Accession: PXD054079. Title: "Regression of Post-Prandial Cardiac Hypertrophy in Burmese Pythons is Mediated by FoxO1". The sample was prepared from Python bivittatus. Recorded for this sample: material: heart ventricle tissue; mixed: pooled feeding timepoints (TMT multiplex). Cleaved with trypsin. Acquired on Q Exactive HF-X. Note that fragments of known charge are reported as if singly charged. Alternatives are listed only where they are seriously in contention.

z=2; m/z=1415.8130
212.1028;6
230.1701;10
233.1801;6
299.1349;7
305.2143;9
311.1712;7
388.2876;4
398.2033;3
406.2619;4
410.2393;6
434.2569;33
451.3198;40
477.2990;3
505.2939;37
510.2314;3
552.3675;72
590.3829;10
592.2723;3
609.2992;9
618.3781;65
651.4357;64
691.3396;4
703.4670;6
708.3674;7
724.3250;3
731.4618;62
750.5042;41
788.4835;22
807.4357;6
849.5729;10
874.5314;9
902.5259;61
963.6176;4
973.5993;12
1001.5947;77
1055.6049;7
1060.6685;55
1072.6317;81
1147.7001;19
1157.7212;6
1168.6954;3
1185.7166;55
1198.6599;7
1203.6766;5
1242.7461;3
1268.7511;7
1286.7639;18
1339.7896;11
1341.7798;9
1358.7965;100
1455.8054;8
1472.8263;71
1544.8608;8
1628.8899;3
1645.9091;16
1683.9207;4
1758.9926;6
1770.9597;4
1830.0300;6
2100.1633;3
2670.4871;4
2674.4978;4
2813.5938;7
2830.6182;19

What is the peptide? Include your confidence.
{"(+304.21)-EALLGNVAITADPNSPNVVVTK(+304.21)": 0.99}

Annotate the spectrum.
mz,ion
212.1028,internal PN
299.1349,internal PNS
305.2143,intact tag
311.1712,internal PNV
398.2033,internal SPNV
406.2619,a1
410.2393,internal PNVV
434.2569,b1
451.3198,y1
477.2990,a2
505.2939,b2
510.2314,internal PNSPN
552.3675,y2
590.3829,a3
609.2992,internal PNSPNV
618.3781,b3
651.4357,y3
703.4670,a4
731.4618,b4
750.5042,y4
788.4835,b5
849.5729,y5
874.5314,a6
902.5259,b6
963.6176,y6
973.5993,a7
1001.5947,b7
1055.6049,b8-NH3
1060.6685,y7
1072.6317,b8
1147.7001,y8
1157.7212,a9
1168.6954,b9-NH3
1185.7166,b9
1268.7511,b10-H2O
1286.7639,b10
1339.7896,b11-H2O
1341.7798,y10-NH3
1358.7965,y10
1455.8054,b12-NH3
1472.8263,b12
1544.8608,y12
1628.8899,y13-NH3
1645.9091,y13
1683.9207,b14
1758.9926,y14
1770.9597,b15
1830.0300,y15
2100.1633,y18
2830.6182,precursor

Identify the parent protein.
Rho GDP-dissociation inhibitor 1 (ARHGDIA, A0A9F2QWL1), residues 53 to 74.